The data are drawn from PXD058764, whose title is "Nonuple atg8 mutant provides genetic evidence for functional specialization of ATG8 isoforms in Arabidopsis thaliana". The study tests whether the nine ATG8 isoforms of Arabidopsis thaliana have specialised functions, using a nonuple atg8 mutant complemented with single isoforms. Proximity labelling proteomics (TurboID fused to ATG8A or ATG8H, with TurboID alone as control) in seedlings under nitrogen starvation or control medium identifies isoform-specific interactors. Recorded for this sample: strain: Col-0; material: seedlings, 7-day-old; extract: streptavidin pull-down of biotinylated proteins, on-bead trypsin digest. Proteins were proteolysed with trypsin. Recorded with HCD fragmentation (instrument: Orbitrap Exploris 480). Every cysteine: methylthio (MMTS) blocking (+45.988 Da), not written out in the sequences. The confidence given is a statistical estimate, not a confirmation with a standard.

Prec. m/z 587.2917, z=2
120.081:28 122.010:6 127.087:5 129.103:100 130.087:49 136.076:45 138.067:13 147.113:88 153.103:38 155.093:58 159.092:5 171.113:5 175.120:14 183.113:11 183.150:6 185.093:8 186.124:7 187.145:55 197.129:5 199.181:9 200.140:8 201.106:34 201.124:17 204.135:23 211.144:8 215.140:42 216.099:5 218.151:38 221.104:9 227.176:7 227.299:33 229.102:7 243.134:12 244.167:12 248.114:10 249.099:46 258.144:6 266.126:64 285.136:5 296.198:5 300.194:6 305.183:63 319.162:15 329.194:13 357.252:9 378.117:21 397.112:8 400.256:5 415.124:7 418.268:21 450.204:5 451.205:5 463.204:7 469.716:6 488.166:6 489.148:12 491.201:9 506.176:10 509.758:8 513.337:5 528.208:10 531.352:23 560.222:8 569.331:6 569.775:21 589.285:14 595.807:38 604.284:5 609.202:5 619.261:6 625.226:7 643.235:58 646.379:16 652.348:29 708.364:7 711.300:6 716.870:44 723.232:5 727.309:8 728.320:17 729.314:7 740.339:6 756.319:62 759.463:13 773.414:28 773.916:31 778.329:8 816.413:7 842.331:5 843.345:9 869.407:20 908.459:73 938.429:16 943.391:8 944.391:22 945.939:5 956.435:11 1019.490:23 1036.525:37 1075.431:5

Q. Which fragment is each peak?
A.
147.11,y(1)
218.15,y(2)
305.18,y(3)
418.27,y(4)
531.35,y(5)
646.38,y(6)
759.46,y(7)
908.46,y(8)
1036.53,y(9)
266.13,b(2)
415.12,b(3)
528.21,b(4)
643.24,b(5)
756.32,b(6)
869.41,b(7)
956.44,b(8)
129.10,y(1)-H2O
130.09,y(1)-NH3
200.14,y(2)-H2O
201.12,y(2)-NH3
400.26,y(4)-H2O
513.34,y(5)-H2O
1019.49,y(9)-NH3
509.76,y(9)-H2O++
248.11,b(2)-H2O
249.10,b(2)-NH3
397.11,b(3)-H2O
625.23,b(5)-H2O
938.43,b(8)-H2O
469.72,b(8)-H2O++
728.32,a(6)
199.18,LL-CO internal
227.18,LL internal
378.12,CLD internal
491.20,CLDL internal
506.18,QCLD internal

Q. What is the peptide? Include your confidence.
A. HQCLDLLSAK
Confidence: very high, 99%
Competing matches: none in contention

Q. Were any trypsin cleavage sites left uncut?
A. Missed cleavages: none.

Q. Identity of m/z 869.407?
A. The peak at m/z 869.407 is assigned to b(7), which represents the first 7 residues (HQCLDLL), charge 1+.

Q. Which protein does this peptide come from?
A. Protein FAM33A (AT9943_LOCUS7613, A0A7G2EAV0), residues 64 to 73; the same sequence is also encoded elsewhere (other genes: 2).

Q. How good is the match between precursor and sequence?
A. The mass error is +0.6 ppm, as the calculated m/z is 587.2914.